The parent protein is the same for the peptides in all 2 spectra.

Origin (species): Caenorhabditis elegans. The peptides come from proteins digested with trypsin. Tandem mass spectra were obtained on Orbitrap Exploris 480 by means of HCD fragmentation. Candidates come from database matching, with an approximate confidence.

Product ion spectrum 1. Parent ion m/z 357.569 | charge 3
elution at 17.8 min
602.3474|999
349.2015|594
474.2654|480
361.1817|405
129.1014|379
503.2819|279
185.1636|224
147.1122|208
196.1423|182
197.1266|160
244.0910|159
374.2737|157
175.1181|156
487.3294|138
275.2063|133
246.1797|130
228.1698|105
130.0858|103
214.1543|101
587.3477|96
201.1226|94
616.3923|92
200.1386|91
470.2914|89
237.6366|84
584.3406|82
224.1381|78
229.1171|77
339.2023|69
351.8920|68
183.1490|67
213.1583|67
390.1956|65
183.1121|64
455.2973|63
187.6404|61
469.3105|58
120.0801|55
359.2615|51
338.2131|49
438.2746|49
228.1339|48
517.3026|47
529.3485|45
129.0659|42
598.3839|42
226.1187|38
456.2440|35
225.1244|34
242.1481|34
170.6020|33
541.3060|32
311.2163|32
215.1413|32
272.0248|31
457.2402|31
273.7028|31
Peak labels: 147.1122 y_1, 275.2063 y_2, 374.2737 y_3, 187.6404 y_3++, 616.3923 y_5, 455.2973 b_4, 584.3406 b_5, 129.1014 y_1-H2O, 130.0858 y_1-NH3, 598.3839 y_5-H2O, 226.1187 b_2-NH3, 338.2131 b_3-H2O, 339.2023 b_3-NH3, 351.8920 precursor-NH3+++
Hits:
#1 KNIVEIVKK (prob. 0.98)

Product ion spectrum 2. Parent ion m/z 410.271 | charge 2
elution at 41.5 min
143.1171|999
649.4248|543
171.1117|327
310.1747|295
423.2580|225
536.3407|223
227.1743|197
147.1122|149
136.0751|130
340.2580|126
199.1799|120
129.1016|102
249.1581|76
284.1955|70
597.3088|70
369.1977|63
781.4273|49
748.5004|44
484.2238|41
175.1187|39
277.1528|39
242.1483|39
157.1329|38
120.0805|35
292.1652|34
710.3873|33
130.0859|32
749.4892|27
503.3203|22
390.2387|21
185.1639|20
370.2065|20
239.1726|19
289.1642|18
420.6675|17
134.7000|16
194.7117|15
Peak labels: 147.1122 y_1, 310.1747 y_2, 423.2580 y_3, 536.3407 y_4, 649.4248 y_5, 748.5004 y_6, 171.1117 b_2, 284.1955 b_3, 129.1016 y_1-H2O, 130.0859 y_1-NH3, 292.1652 y_2-H2O, 143.1171 a_2, 199.1799 internal-LL-CO, 227.1743 internal-LL, 249.1581 internal-LY-CO, 277.1528 internal-LY, 340.2580 internal-LLL, 390.2387 internal-LLY, 503.3203 internal-LLLY, 136.0751 Y immonium
Hits:
#1 AVLLLYK (prob. 0.99)

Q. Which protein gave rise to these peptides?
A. AP-3 complex subunit delta (apd-3, O16637).

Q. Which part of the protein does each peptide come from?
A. AVLLLYK (166-172), KNIVEIVKK (370-378).

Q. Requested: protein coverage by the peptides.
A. Of 1251 residues, they cover 16 (1%).